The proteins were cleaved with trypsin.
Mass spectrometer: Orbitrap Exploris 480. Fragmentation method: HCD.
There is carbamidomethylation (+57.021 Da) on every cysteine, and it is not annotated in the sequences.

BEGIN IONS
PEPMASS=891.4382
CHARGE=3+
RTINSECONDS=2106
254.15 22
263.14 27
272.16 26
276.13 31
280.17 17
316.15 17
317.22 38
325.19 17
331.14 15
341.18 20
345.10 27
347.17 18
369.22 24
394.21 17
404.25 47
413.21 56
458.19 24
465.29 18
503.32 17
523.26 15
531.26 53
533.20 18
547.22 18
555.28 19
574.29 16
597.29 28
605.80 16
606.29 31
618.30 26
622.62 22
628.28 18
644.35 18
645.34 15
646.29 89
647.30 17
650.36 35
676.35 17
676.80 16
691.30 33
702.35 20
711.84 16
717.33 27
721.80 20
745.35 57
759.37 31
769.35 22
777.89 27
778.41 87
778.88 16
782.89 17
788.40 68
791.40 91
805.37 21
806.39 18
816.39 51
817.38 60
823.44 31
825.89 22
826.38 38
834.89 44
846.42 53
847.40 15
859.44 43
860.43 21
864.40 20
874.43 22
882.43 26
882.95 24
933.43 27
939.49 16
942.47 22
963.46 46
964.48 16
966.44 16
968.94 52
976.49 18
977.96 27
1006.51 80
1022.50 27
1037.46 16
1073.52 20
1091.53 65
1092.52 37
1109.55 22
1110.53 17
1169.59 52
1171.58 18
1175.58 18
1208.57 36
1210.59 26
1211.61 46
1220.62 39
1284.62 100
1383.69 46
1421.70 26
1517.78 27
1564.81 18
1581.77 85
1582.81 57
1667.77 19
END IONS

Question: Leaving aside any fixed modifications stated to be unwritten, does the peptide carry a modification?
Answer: Yes: oxidation on M19.

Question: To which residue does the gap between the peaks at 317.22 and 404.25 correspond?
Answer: The match is serine (S): gap 87.03, residue mass 87.03.

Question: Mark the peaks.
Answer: 317.22 [y3], 404.25 [y4], 503.32 [y5], 650.36 [y6], 778.41 [y7], 1169.59 [y10], 1284.62 [y11], 1383.69 [y12], 1581.77 [y14], 791.40 [y14²⁺], 964.48 [y17²⁺], 316.15 [b3], 533.20 [b5], 646.29 [b6], 745.35 [b7], 816.39 [b8], 963.46 [b9], 1091.53 [b10], 1220.62 [y11-CH4SO], 1517.78 [y14-CH4SO], 782.89 [y14-NH3²⁺], 846.42 [y15-H2O²⁺], 628.28 [b6-H2O], 1073.52 [b10-H2O], 331.14 [internal GCI], 347.17 [internal AFQ], 413.21 [internal PTVD], 691.30 [internal PTVDYD]

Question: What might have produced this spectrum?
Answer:
#1 VDTGCIVAFQPTVDYDIQM[Oxidation]VSGIK (prob. 99%)
Further peaks fit a co-eluting peptide: GTPTHDAEEVSDLIDAYAGSLGGQGGR/3 at m/z 891.75, with 531.26 [y6], 644.35 [y7], 788.40 [y9], 859.44 [y10], 1022.50 [y11], 1037.46 [b10], 1208.57 [y13]